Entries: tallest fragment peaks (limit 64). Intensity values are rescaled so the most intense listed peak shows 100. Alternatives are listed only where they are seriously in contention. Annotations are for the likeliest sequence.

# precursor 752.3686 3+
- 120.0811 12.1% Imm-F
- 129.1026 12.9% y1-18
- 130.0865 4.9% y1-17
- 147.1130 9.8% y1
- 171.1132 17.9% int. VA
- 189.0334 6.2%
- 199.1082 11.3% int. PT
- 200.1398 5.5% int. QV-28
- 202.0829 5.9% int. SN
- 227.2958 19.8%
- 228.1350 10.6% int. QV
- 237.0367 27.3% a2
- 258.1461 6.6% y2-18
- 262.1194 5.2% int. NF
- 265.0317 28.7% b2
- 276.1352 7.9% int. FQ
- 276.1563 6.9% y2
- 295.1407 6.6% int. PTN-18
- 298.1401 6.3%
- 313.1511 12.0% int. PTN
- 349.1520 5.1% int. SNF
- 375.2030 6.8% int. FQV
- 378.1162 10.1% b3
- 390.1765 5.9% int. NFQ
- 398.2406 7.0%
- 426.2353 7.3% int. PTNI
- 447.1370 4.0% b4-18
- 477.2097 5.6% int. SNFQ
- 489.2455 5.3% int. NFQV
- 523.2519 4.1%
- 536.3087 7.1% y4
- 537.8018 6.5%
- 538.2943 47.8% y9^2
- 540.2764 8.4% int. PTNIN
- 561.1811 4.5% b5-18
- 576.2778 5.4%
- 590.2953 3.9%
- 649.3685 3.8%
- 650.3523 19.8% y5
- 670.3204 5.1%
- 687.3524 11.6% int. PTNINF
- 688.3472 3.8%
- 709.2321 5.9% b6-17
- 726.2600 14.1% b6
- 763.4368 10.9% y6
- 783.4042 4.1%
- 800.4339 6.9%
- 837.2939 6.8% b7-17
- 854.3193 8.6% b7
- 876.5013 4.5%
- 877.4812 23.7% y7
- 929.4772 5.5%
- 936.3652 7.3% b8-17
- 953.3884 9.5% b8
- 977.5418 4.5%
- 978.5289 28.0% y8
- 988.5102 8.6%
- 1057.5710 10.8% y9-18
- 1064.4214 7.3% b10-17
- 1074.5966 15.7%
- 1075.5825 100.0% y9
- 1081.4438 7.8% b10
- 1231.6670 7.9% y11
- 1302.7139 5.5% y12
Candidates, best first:
* DC(+45.99)LSNFQVAGVPTNINFLQ(+0.98)K (near certain, 98%)
Precursor mass error: +3.4 ppm; Explained intensity: 83%

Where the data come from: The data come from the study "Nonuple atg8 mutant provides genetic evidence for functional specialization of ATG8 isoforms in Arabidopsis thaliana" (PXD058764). This one is from Arabidopsis thaliana. Proteins were cut into peptides with trypsin. The measurements used Orbitrap Exploris 480 as the mass spectrometer and HCD for fragmentation.